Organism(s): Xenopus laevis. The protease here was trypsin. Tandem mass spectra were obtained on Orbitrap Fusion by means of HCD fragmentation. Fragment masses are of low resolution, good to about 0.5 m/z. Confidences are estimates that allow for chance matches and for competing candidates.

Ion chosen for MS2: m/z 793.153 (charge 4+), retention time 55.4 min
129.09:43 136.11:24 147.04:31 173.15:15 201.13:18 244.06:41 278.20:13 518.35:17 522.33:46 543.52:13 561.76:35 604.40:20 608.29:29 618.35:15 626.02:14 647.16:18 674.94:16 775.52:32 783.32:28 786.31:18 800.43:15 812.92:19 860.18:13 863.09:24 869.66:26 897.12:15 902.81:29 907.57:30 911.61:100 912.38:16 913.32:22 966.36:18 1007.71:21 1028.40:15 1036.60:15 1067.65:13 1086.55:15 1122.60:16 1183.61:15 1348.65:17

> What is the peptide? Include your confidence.
1. SSQLFNGHGGHILPPTQSQFEIGSKPFMK (0.99)

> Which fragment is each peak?
y1-H2O (129.09), y1 (147.04), y2 (278.20), y4 (522.33), y14+++ (543.52), b11++ (561.76), y16+++ (608.29), b12++ (618.35), b13++ (674.94), y22+++ (812.92), y15++ (863.09), y8 (907.57), y16++ (911.61), y28+++ (1028.40), y9 (1036.60), b20++ (1067.65), b11 (1122.60), y10 (1183.61), b13 (1348.65)

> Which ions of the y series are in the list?
y1, y2, y4, y8, y9, y10, y14, y15, y16, y22 and y28.